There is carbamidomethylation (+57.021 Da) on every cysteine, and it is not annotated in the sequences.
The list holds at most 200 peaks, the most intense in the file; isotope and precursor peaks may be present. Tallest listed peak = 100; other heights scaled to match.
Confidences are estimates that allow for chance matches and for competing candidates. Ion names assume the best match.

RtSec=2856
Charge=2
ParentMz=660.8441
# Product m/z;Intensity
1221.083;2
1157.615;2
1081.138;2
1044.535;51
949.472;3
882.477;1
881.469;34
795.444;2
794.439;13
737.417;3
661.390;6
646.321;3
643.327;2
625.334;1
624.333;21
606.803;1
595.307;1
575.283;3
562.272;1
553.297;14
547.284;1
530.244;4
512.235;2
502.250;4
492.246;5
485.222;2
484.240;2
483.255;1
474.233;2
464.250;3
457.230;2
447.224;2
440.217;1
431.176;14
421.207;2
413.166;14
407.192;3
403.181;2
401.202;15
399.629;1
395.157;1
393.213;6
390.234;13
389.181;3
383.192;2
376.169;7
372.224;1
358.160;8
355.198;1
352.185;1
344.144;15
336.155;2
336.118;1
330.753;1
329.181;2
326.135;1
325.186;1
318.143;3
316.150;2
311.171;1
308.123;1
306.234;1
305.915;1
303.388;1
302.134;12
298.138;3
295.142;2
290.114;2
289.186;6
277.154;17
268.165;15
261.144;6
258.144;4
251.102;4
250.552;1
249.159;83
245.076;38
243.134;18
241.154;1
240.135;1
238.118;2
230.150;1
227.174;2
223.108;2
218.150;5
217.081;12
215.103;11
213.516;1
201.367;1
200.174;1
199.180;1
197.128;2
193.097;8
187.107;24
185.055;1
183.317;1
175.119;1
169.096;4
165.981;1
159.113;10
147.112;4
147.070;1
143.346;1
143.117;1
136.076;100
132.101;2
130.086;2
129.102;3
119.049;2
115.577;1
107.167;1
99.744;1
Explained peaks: 147.112 is y1 +K, 218.150 is y2 +A, 289.186 is y3 +A, 390.234 is y4 +T, 553.297 is y5 +Y, 624.333 is y6 +A, 737.417 is y7 +I, 794.439 is y8 +G, 881.469 is y9 +S, 1044.535 is y10 +Y, 1157.615 is y11 +I, 277.154 is b2 +YI, 440.217 is b3 +Y, 129.102 is y1-H2O, 130.086 is y1-NH3, 372.224 is y4-H2O, 249.159 is a2, 223.108 is int(YS-CO), 240.135 is int(SGI-H2O), 251.102 is int(YS), 258.144 is int(SGI), 290.114 is int(YSG-H2O), 308.123 is int(YSG), 318.143 is int(AYT-H2O), 329.181 is int(SGIA), 336.155 is int(AYT), 407.192 is int(AYTA), 421.207 is int(IYSG), 136.076 is Y immonium, 625.334 is y6 isotope, 795.444 is y8 isotope, 882.477 is y9 isotope
Top hit: YIYSGIAYTAAK
P(correct): 99%
Also possible: n/a
Modifications: none
Molecular formula: C63H93N13O18
Mass error: -1.9 ppm
Protein: dTMP kinase (G4VDI4)
Position in protein: 101-112
Measured neutral mass: 1319.674 Da
Order not fixed by the main ion series: none

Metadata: Taxonomy: Schistosoma mansoni. Recorded for this sample: material: esophageal fragment of adult worm; time: adult, 45 days after mouse infection. Proteolysis: trypsin. Note that the instrument was Q Exactive HF.